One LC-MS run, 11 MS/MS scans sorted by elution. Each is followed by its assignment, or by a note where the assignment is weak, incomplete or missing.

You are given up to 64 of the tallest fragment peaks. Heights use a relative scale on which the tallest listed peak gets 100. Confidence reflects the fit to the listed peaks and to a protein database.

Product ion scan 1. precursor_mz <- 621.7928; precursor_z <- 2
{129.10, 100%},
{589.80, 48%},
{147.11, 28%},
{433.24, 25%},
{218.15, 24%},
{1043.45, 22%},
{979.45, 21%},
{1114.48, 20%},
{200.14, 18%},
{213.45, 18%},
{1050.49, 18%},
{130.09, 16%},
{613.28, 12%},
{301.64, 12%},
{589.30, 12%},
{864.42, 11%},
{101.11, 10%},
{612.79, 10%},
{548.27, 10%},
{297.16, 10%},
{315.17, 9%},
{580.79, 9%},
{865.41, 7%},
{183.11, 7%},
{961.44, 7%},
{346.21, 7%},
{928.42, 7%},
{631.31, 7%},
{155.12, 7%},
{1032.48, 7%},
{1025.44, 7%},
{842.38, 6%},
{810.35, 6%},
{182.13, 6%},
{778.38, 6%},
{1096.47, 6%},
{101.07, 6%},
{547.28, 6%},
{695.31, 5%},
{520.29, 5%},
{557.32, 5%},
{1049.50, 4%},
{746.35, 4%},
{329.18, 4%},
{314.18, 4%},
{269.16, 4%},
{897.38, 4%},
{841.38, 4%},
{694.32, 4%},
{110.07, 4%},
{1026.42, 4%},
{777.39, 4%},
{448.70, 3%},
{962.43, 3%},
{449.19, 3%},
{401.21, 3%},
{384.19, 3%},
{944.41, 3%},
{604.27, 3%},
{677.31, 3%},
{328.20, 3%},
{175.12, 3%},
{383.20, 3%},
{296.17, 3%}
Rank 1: KANSFM(ox)N(deam)SQAK (firm)
What each peak is: 129.10 is y1-H2O; 589.80 is p-CH4SO++; 147.11 is y1; 433.24 is y4; 218.15 is y2; 1043.45 is y9; 979.45 is y9-CH4SO; 1114.48 is y10; 200.14 is b2; 1050.49 is y10-CH4SO; 130.09 is y1-NH3; 613.28 is p-NH3++; 101.11 is a1; 612.79 is p-H2O++; 548.27 is y5; 297.16 is b3-NH3; 865.41 is y8-CH4SO; 183.11 is b2-NH3; 961.44 is b9-CH4SO; 346.21 is y3; 1032.48 is b10-CH4SO; 1025.44 is b9; 842.38 is y7; 810.35 is b7; 182.13 is b2-H2O; 778.38 is y7-CH4SO; 1096.47 is b10; 101.07 is imm(Q); 746.35 is b7-CH4SO; 329.18 is y3-NH3; 314.18 is b3; 897.38 is b8; 1026.42 is y9-NH3; 449.19 is b8++; 401.21 is b4; 384.19 is b4-NH3; 677.31 is b6-H2O; 328.20 is y3-H2O; 383.20 is b4-H2O; 296.17 is b3-H2O

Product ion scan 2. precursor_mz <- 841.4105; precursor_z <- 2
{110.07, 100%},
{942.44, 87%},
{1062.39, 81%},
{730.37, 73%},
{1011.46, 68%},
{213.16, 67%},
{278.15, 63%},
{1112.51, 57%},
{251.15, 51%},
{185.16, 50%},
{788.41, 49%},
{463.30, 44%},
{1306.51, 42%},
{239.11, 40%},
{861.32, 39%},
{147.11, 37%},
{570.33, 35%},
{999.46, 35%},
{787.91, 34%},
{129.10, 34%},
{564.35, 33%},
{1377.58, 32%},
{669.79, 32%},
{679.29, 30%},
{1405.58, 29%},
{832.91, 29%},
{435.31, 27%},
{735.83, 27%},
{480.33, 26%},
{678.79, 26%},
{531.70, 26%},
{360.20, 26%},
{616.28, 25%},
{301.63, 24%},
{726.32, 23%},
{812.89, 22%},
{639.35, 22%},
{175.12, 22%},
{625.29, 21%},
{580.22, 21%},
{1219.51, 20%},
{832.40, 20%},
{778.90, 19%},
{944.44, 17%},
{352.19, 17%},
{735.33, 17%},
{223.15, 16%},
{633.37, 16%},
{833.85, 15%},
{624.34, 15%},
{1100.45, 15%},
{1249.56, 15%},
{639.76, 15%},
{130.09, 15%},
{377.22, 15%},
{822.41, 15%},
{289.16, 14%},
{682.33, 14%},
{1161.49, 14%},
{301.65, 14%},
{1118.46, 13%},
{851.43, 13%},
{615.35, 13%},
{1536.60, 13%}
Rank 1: VILHTC(cam)P(ox)DC(cam)PIANR (fair)
What each peak is: 110.07 is imm(H); 730.37 is y6; 213.16 is b2; 185.16 is a2; 463.30 is b4; 570.33 is y5; 564.35 is b5; 669.79 is y11-H2O++; 679.29 is y11++ isotope; 832.91 is p-NH3++; 435.31 is a4; 735.83 is y12++ isotope; 678.79 is y11++; 360.20 is y3; 726.32 is y12-H2O++; 175.12 is y1; 1219.51 is y10; 832.40 is p-H2O++; 352.19 is internal-LHT; 735.33 is y12++; 1100.45 is y9-H2O; 289.16 is y2; 1118.46 is y9

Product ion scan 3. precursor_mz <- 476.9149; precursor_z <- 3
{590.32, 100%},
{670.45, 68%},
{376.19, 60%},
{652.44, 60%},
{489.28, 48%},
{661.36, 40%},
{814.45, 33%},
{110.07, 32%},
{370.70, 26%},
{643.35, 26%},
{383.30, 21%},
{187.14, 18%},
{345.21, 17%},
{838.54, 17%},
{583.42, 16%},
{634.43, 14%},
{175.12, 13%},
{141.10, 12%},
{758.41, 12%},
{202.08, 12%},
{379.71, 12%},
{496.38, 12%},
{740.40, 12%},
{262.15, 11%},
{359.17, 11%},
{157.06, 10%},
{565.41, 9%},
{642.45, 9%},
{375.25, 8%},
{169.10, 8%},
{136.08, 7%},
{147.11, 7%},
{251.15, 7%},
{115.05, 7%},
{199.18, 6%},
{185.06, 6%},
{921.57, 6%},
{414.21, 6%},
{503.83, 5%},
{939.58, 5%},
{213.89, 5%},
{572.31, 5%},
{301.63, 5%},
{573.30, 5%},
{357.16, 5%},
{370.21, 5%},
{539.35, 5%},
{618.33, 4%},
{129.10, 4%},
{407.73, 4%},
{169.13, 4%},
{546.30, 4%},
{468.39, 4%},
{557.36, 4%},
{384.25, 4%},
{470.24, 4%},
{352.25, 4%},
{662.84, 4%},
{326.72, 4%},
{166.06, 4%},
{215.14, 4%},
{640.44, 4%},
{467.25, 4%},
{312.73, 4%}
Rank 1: SNYIHPVC(cam)LPTK (fair)
What each peak is: 814.45 is y7; 110.07 is imm(H); 345.21 is y3; 202.08 is b2; 136.08 is imm(Y); 147.11 is y1; 185.06 is b2-NH3; 618.33 is y5; 129.10 is y1-H2O; 407.73 is y7++; 662.84 is y11-NH3++; 467.25 is y8-H2O++

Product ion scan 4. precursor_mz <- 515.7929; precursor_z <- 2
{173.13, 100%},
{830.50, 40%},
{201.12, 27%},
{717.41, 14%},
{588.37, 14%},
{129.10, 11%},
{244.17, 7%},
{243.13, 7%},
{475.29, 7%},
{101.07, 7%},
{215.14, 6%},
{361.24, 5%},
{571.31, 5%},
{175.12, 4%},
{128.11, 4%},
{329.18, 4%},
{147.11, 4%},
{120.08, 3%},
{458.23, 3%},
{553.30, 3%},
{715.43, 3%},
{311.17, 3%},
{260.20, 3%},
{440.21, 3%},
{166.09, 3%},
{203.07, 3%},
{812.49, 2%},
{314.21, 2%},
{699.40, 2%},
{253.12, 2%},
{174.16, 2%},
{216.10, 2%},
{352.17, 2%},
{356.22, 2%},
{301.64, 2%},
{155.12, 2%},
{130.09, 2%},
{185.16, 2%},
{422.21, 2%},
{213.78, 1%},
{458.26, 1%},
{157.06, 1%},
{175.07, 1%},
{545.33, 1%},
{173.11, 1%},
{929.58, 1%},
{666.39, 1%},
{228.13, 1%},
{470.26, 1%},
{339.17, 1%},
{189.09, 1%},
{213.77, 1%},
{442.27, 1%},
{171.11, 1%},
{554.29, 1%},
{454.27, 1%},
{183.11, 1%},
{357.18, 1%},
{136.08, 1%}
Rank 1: SDLGLTSIPK (fair)
What each peak is: 129.10 is y1-H2O; 244.17 is y2; 147.11 is y1; 715.43 is y7; 203.07 is b2; 130.09 is y1-NH3; 175.07 is a2; 545.33 is y5

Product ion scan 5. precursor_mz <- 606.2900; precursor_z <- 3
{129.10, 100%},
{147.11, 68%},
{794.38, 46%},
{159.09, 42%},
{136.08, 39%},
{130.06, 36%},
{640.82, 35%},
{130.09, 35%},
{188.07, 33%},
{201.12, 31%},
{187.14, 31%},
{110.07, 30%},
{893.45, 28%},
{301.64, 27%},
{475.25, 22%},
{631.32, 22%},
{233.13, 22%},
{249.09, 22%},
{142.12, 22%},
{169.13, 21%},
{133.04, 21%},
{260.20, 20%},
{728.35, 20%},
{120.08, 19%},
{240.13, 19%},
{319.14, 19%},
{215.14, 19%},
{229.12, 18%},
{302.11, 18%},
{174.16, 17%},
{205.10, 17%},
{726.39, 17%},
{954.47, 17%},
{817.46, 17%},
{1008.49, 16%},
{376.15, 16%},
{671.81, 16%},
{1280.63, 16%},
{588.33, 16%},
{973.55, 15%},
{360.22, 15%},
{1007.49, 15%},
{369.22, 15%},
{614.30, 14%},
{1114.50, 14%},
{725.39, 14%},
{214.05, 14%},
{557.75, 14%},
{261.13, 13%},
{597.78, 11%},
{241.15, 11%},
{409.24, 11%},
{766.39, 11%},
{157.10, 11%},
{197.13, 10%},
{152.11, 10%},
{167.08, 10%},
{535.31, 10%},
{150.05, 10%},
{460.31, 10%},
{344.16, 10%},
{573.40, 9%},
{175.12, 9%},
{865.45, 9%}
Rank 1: LTM(ox)LDLC(cam)N(deam)NHIDNVK (tentative); alternatively LTM(ox)LDLC(cam)NN(deam)HIDNVK (speculative)
What each peak is, assuming the first: 129.10 is y1-H2O; 147.11 is y1; 130.09 is y1-NH3; 187.14 is a2; 110.07 is imm(H); 475.25 is b4; 133.04 is imm(C(cam)); 728.35 is y12++; 215.14 is b2; 954.47 is y8; 376.15 is internal-M(ox)LD; 671.81 is b11++; 588.33 is y5; 360.22 is y3; 614.30 is y10++; 1114.50 is y9; 725.39 is y6; 557.75 is y9++; 197.13 is b2-H2O; 344.16 is b3-H2O

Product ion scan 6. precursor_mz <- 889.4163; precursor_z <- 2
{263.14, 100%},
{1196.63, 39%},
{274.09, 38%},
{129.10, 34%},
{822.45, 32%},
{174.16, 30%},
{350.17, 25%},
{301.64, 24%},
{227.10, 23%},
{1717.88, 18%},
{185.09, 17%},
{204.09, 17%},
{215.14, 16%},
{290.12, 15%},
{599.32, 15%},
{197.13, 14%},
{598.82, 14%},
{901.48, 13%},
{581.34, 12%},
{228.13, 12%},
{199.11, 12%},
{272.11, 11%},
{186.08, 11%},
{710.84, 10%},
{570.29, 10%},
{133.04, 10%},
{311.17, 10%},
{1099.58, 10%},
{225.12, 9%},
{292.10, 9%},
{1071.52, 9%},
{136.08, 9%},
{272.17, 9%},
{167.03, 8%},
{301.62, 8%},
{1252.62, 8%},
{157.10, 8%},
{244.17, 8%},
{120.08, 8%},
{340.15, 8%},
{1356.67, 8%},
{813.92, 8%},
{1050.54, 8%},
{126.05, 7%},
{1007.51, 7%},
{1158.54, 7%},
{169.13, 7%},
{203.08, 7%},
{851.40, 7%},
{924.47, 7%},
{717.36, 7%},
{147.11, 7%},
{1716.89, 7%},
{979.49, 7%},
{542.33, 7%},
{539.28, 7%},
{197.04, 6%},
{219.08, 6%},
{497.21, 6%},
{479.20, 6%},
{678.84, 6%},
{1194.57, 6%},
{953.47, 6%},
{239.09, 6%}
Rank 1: AMSMC(cam)PPTPVGC(cam)ELVK via the M+1 peak (good)
What each peak is: 1196.63 is y11; 129.10 is y1-H2O; 290.12 is b3; 599.32 is y11++ isotope; 598.82 is y11++; 901.48 is y8; 272.11 is b3-H2O; 133.04 is imm(C(cam)); 1099.58 is y10; 1356.67 is y12; 203.08 is b2; 147.11 is y1; 678.84 is y12++

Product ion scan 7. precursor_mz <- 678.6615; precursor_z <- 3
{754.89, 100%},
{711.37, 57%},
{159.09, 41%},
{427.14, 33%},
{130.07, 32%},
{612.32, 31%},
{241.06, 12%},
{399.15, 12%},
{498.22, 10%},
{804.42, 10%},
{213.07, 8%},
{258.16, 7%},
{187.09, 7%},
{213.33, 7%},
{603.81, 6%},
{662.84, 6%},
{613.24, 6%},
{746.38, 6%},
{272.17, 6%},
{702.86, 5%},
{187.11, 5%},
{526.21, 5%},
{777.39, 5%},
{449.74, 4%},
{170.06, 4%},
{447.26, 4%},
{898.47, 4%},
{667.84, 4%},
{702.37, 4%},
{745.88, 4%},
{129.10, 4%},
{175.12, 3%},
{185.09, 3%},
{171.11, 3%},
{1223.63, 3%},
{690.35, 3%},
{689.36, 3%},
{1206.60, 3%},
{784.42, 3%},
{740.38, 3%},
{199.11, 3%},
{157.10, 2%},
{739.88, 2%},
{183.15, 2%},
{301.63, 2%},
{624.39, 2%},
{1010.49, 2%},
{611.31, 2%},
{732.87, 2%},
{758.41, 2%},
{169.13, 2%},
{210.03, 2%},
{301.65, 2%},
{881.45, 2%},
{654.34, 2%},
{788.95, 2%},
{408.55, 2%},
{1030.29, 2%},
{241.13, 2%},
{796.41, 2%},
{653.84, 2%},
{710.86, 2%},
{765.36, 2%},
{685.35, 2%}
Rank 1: C(pyrocam)PWVSPTPVENC(cam)PVRPR (fair)
What each peak is: 754.89 is y13++; 711.37 is y12++; 159.09 is imm(W); 427.14 is b3; 612.32 is y10++; 241.06 is b2; 399.15 is a3; 498.22 is a4; 804.42 is y14++; 213.07 is a2; 603.81 is y10-NH3++; 662.84 is y11++; 613.24 is b5; 746.38 is y13-NH3++; 272.17 is y2; 702.86 is y12-NH3++; 187.11 is internal-VS; 526.21 is b4; 449.74 is y7++; 898.47 is y7; 702.37 is y12-H2O++; 745.88 is y13-H2O++; 175.12 is y1; 185.09 is internal-SP; 171.11 is internal-PT-CO; 1223.63 is y10; 1206.60 is y10-NH3; 784.42 is y6; 199.11 is internal-PT; 157.10 is internal-SP-CO; 624.39 is y5; 1010.49 is y8-NH3; 881.45 is y7-NH3; 654.34 is y11-NH3++; 653.84 is y11-H2O++

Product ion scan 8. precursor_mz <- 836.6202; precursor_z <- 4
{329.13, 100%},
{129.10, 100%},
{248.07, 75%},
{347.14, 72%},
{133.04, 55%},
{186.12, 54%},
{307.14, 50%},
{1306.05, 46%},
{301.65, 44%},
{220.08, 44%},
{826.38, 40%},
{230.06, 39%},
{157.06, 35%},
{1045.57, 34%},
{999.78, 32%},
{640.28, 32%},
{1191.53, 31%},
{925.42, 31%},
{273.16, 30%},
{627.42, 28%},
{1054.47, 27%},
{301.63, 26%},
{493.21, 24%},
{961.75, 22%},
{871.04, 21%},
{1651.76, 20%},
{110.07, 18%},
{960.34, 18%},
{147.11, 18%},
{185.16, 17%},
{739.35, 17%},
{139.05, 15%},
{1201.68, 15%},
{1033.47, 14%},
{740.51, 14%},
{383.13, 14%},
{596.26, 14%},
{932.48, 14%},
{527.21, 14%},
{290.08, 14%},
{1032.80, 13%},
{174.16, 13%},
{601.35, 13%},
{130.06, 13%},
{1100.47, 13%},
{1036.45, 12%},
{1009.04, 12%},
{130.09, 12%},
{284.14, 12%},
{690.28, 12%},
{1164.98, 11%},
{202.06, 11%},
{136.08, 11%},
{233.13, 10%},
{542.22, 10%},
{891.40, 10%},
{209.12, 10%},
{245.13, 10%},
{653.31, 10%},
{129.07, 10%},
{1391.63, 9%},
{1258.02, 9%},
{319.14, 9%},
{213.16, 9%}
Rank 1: C(cam)SVLSGKPWEEC(cam)EEPYSLHEWVFGEC(cam)K via the M+1 peak (firm)
What each peak is: 329.13 is b3-H2O; 129.10 is y1-H2O; 248.07 is b2; 347.14 is b3; 133.04 is a1; 186.12 is internal-GK; 307.14 is y2; 1306.05 is y20++; 220.08 is a2; 826.38 is y13++; 230.06 is b2-H2O; 640.28 is y5; 1191.53 is y9; 925.42 is y7; 273.16 is internal-SGK; 1054.47 is y8; 493.21 is y4; 961.75 is y23+++; 871.04 is y20+++; 1651.76 is y13; 110.07 is imm(H); 147.11 is y1; 185.16 is internal-VL-CO; 739.35 is y6; 596.26 is y9++; 290.08 is internal-EC(cam); 1036.45 is y8-H2O; 130.09 is y1-NH3; 284.14 is internal-PW; 136.08 is imm(Y); 542.22 is internal-PWEE; 1391.63 is y11; 319.14 is a3; 213.16 is internal-VL

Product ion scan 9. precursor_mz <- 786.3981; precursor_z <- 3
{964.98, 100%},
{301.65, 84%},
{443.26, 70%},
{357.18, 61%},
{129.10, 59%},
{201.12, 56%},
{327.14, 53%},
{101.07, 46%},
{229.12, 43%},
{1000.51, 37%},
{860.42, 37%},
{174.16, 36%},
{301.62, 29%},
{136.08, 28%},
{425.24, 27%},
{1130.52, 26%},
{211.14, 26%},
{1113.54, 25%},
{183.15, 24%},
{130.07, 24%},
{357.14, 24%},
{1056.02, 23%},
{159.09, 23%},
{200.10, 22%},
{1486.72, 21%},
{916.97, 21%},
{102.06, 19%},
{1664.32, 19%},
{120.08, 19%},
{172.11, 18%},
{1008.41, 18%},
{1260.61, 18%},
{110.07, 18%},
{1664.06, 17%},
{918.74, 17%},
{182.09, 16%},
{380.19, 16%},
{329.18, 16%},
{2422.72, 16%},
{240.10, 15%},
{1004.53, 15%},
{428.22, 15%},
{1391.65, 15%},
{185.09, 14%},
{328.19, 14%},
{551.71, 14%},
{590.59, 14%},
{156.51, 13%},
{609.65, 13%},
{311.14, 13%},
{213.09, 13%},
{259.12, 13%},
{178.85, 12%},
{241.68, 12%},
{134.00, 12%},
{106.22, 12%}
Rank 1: VEQAPIVDIMFHDFRDPAQK via the M+1 peak (good)
What each peak is: 964.98 is y16++; 443.26 is y4; 357.18 is b3; 129.10 is y1-H2O; 201.12 is a2; 101.07 is imm(Q); 229.12 is b2; 1000.51 is y17++; 425.24 is internal-PIVD; 1113.54 is y9; 1056.02 is y18-NH3++; 1486.72 is y12-H2O; 102.06 is imm(E); 120.08 is imm(F); 1260.61 is y10; 110.07 is imm(H); 329.18 is a3; 428.22 is b4; 1391.65 is y11; 328.19 is internal-IVD

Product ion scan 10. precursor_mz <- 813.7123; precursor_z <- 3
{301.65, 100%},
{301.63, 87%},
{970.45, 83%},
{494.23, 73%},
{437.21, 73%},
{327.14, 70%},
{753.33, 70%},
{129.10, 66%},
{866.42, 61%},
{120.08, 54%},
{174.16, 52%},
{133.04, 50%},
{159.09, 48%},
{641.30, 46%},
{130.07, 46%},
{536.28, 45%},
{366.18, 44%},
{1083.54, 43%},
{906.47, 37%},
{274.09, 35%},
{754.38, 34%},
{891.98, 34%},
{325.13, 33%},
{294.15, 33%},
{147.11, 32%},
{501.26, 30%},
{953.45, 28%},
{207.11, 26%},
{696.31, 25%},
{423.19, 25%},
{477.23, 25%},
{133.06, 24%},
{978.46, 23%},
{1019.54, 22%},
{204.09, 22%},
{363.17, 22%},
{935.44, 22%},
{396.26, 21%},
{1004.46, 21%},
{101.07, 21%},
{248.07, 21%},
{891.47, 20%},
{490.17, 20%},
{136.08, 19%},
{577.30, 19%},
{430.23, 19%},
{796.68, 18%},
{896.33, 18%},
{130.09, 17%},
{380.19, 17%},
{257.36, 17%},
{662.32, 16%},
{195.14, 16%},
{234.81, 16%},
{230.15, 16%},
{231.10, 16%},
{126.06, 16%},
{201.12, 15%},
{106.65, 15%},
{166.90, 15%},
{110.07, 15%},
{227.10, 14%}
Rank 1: DLHAVC(cam)GISC(cam)NQLSELFAEM(ox)K via the M+1 peak (firm)
What each peak is: 970.45 is y8; 494.23 is y4; 437.21 is b4; 753.33 is b7; 129.10 is y1-H2O; 866.42 is b8; 120.08 is imm(F); 133.04 is imm(C(cam)); 641.30 is y5; 536.28 is b5; 366.18 is b3; 1083.54 is y9; 754.38 is y6; 294.15 is y2; 147.11 is y1; 953.45 is b9; 696.31 is b6; 423.19 is y3; 477.23 is b9++; 1019.54 is y9-CH4SO; 935.44 is b9-H2O; 101.07 is imm(Q); 248.07 is internal-SC(cam); 577.30 is y5-CH4SO; 430.23 is y4-CH4SO; 130.09 is y1-NH3; 230.15 is y2-CH4SO; 201.12 is a2; 110.07 is imm(H)

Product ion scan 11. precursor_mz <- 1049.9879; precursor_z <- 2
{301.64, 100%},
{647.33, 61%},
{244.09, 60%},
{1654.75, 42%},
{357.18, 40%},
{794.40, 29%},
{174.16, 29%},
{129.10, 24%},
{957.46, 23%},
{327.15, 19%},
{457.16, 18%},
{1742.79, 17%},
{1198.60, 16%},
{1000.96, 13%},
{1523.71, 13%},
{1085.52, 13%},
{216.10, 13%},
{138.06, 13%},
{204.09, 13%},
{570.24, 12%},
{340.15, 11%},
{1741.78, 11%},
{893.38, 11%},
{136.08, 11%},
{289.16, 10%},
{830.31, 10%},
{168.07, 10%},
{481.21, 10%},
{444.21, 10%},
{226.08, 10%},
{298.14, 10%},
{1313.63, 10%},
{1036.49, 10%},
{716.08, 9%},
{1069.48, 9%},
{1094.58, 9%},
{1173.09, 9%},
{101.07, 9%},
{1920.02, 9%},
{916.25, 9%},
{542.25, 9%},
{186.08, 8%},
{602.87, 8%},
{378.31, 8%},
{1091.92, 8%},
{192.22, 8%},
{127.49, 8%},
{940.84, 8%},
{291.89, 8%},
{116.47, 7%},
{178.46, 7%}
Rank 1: NELSPEDDLQYFPNFNR via the M+1 peak (good)
What each peak is: 647.33 is y5; 244.09 is b2; 1654.75 is y13; 357.18 is b3; 794.40 is y6; 957.46 is y7; 457.16 is internal-PEDD; 1742.79 is y14 isotope; 1198.60 is y9; 1085.52 is y8; 216.10 is a2; 570.24 is internal-PEDDL; 340.15 is b3-NH3; 1741.78 is y14; 136.08 is imm(Y); 289.16 is y2; 444.21 is b4; 226.08 is b2-H2O; 1313.63 is y10; 101.07 is imm(Q)

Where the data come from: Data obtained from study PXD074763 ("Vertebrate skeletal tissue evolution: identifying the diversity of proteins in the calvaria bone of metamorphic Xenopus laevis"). Biological source: Xenopus laevis. The study characterises the protein composition of calvaria (frontoparietal) bone from metamorphic Xenopus laevis tadpoles, to compare variation between sister proteins produced by gene duplication. Bone matrix proteins were extracted sequentially with guanidine (E1) and then EDTA (E2) and analysed by shotgun proteomics. The sample: material: calvaria bone (frontoparietal); time: stage NF60 (metamorphic tadpole). Protease: trypsin. Setup: Q Exactive HF-X, HCD.